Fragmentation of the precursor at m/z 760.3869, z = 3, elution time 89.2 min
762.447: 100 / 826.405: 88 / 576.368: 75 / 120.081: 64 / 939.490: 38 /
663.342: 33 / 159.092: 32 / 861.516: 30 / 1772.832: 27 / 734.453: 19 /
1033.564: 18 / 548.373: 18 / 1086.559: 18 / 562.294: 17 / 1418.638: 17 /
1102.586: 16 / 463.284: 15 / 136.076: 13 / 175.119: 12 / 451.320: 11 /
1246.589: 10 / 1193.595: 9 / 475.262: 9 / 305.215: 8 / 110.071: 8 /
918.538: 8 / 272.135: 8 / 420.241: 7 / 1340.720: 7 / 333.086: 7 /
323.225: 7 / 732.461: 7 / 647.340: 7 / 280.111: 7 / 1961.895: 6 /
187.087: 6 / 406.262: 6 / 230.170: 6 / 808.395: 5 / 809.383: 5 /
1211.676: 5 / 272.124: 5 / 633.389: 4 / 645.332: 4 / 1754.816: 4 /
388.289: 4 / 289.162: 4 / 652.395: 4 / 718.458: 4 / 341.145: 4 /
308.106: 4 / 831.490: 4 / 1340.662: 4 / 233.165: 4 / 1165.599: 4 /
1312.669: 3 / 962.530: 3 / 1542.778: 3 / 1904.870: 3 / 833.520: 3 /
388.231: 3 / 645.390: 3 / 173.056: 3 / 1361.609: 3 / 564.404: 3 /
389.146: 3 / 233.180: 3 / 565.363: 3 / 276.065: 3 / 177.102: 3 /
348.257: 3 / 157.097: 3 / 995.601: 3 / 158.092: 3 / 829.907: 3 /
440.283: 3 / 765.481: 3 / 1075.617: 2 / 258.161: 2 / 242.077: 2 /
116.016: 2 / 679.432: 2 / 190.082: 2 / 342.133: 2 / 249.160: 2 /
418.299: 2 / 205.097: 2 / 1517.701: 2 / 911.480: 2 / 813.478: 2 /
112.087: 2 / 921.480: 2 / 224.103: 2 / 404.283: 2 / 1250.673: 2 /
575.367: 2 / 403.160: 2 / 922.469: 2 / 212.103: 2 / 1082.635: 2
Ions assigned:
175.119  y1
289.162  y2
388.231  y3
475.262  y4
562.294  y5
663.342  y6
826.405  y7
939.490  y8
1086.559  y9
1246.589  y10
1361.609  y11
1418.638  y12
1517.701  y13
406.262  b1
463.284  b2
576.368  b3
762.447  b4
861.516  b5
918.538  b6
1033.564  b7
1193.595  b8
1340.662  b9
158.092  y1-NH3
272.135  y2-NH3
645.332  y6-H2O
808.395  y7-H2O
809.383  y7-NH3
921.480  y8-H2O
922.469  y8-NH3
548.373  a3
734.453  a4
833.520  a5
1165.599  a8
1312.669  a9
157.097  int. VG
173.056  int. GD
272.124  int. VGD
276.065  int. DC(cam)
280.111  int. C(cam)F-CO
308.106  int. C(cam)F
333.086  int. GDC(cam)
112.087  imm R-NH3
120.081  imm F
136.076  imm Y
159.092  imm W
305.215  whole tag
Call: (tmtpro)-TGLWVGDC(cam)FIYTSSVNR 99%
Modifications: a TMTpro tag on the N-terminus and carbamidomethylation on C8; Monoisotopic mass: 2278.1377 Da; Precursor mass error: +0.5 ppm; Explained intensity: 76%; Cleavages seen: 16 of 16; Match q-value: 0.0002; Protein match: Coatomer subunit beta' (Copb2, O35142); Protein positions: 526-542; Species: Rattus norvegicus

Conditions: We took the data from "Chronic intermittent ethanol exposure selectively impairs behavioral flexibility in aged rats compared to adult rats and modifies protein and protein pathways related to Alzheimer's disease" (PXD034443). Source organism: Rattus norvegicus. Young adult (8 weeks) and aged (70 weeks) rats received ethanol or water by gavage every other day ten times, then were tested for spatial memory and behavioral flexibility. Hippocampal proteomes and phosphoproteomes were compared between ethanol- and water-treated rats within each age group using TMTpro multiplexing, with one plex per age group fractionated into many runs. Experimental condition: material: hippocampus; time: young adult (8 weeks old at start); tmt mix: ethanol gavage and water gavage rats; fraction: 12. The proteins were cleaved with trypsin. What were the spectra measured on? Q Exactive HF.